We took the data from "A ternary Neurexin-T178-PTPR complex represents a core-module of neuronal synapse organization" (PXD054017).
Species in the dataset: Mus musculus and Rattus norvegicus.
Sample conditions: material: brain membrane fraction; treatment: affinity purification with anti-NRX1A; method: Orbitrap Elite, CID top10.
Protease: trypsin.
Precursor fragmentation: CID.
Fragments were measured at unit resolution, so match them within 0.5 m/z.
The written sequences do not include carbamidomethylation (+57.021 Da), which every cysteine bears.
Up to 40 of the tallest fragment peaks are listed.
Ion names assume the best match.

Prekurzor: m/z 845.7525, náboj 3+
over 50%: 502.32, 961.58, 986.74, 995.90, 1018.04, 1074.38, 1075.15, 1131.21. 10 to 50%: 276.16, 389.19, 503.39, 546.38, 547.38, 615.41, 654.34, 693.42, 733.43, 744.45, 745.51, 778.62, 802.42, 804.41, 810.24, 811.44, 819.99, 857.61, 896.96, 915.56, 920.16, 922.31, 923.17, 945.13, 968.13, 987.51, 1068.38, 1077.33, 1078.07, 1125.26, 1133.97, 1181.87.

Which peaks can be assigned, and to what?
ion	m/z
y2	276.16
y3	389.19
y4	502.32
y5	615.41
y6	744.45
y7	857.61
y15(2+)	922.31
y16(2+)	995.90
y17(2+)	1077.33
y18(2+)	1133.97
b6	693.42
b18(2+)	1074.38
y12-H2O(2+)	733.43
b5 or b10-H2O(2+)	546.38
y4 13C	503.39
y6 13C	745.51

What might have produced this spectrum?
GLVLYFDDEGFCDFLELILTR, 0.99

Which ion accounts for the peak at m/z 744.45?
Assignment for m/z 744.45: y6, i.e. the last 6 residues (ELILTR), charge 1+.

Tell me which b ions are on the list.
b6 and b18.

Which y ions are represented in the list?
y2, y3, y4, y5, y6, y7, y15, y16, y17 and y18.

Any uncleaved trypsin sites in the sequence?
No site was missed.